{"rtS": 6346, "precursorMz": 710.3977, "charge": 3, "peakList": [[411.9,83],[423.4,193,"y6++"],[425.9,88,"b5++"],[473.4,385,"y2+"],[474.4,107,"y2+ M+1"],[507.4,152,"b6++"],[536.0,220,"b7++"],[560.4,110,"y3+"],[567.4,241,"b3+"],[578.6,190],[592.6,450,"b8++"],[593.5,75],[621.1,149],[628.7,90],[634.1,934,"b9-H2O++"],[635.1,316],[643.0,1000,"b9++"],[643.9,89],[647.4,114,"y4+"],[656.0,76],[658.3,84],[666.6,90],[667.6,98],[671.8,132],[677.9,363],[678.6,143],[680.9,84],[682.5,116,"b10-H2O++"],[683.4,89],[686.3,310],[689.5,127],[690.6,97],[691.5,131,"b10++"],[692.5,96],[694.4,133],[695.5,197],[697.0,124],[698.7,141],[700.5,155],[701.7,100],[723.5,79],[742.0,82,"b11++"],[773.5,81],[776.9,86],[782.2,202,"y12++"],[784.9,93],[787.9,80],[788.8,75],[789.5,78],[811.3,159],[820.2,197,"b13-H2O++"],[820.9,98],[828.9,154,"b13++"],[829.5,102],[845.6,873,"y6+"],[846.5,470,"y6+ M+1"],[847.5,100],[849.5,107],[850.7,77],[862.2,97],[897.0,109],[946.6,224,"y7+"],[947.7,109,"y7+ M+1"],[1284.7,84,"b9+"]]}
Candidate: (+229.16)-SLHPWYGITPTSSPK(+229.16), probability 99%
Elemental formula: C94[13C]8H155N21[15N]2O26
Mass error: -0.5 ppm
Explained intensity: 57%
Bond coverage: 10 of 14
Source protein: MICAL-like protein 1 (MICALL1, Q8N3F8)
Position in protein: 459-473
Organism: Homo sapiens
Precursor neutral mass: 2128.171 Da

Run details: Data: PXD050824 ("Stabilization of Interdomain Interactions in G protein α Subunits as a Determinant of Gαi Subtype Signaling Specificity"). The analysed material came from Homo sapiens. Protein digestion was performed with trypsin. The fragmentation method was CID, and the measurements were made on Orbitrap Fusion. Low-resolution MS/MS; allow 0.5 m/z on fragment masses.